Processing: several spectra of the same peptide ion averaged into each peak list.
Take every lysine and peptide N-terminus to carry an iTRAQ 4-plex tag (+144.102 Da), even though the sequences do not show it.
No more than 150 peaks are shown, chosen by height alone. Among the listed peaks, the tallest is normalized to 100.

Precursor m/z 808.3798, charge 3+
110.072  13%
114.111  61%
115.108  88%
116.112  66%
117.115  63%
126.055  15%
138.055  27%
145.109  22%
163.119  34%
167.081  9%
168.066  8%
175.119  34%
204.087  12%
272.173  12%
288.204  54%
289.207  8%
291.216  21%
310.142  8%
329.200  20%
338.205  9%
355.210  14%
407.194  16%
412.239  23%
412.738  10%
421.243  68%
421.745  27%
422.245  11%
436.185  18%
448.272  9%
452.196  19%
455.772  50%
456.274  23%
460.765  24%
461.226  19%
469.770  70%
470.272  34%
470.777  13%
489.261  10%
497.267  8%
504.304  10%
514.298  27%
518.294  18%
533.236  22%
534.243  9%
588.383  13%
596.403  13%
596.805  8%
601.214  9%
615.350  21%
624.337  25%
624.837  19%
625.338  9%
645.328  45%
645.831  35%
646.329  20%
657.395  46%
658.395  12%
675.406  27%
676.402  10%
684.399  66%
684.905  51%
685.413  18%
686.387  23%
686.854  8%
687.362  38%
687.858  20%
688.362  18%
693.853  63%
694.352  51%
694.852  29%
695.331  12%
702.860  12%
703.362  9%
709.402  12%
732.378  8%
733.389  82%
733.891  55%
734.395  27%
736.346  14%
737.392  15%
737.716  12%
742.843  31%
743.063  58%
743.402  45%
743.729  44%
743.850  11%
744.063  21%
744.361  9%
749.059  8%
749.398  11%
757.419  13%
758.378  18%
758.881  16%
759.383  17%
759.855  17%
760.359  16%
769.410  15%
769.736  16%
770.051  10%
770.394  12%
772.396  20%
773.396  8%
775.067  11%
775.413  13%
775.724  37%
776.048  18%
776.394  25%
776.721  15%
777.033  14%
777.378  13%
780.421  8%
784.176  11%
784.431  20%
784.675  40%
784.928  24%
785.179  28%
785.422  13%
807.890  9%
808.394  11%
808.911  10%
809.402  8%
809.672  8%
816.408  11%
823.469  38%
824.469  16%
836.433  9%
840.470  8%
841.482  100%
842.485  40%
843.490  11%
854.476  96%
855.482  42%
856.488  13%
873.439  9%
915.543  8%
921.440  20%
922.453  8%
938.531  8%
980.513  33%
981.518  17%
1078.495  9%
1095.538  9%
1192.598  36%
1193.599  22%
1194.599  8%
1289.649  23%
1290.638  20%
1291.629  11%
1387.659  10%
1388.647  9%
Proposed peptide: GNKSPS(+79.97)PPPDGS(+79.97)PAATPEIR
Conf.: 70%
Could also be: GNKS(+79.97)PSPPPDGS(+79.97)PAATPEIR - 30%
Organism: Mus musculus
Peak annotations (best match): 841.482: b6-H3PO4; 854.476: y8; 115.108: tag reporter; 469.770: b7-H3PO4 2+; 421.243: b6-H3PO4 2+; 116.112: tag reporter; 693.853: y14-H3PO4 2+; 117.115: tag reporter; 114.111: tag reporter; 288.204: y2; 694.352: y14-H3PO4 2+ isotope; 657.395: b4-H2O; 645.328: y13-H3PO4 2+; 855.482: y8 isotope; 842.485: b6-H3PO4 isotope; 775.724: prec-H3PO4 3+; 1192.598: y12-H3PO4; 645.831: y13-H3PO4 2+ isotope; 470.272: b7-H3PO4 2+ isotope; 175.119: y1; 980.513: y10-H3PO4; 742.843: y14 2+; 694.852: y14-H3PO4 2+ 2nd isotope; 514.298: y4; 675.406: b4; 421.745: b6-H3PO4 2+ isotope; 624.337: b10-H3PO4 2+; 776.394: prec-H3PO4 3+ 2nd isotope; 686.387: y6; 1289.649: y13-H3PO4; 1193.599: y12-H3PO4 isotope; 145.109: intact tag; 615.350: y5; 646.329: y13-H3PO4 2+ 2nd isotope; 329.200: b4-H2O 2+; 1290.638: y13-H3PO4 isotope; 921.440: b6-H2O; 624.837: b10-H3PO4 2+ isotope; 461.226: b6-H2O 2+; 776.048: prec-H3PO4 3+ isotope; 518.294: b8-H3PO4 2+; 981.518: y10-H3PO4 isotope; 407.194: internal PPPD; 776.721: prec-H3PO4 3+ 3rd isotope; 736.346: b12-H3PO4 2+; 757.419: y7; 856.488: y8 2nd isotope; 470.777: b7-H3PO4 2+ 2nd isotope; 658.395: b4-H2O isotope; 808.394: prec 3+; 843.490: b6-H3PO4 2nd isotope; 1291.629: y13-H3PO4 2nd isotope; 422.245: b6-H3PO4 2+ 2nd isotope; 676.402: b4 isotope; 338.205: b4 2+; 1078.495: y10; 1095.538: y11-H3PO4; 625.338: b10-H3PO4 2+ 2nd isotope; 922.453: b6-H2O isotope; 1194.599: y12-H3PO4 2nd isotope; 310.142: internal PPD; 497.267: y4-NH3; 289.207: y2 isotope; 938.531: b7-H3PO4; 596.805: y12-H3PO4 2+

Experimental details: Material from Mus musculus was analysed. The fragmentation method was HCD.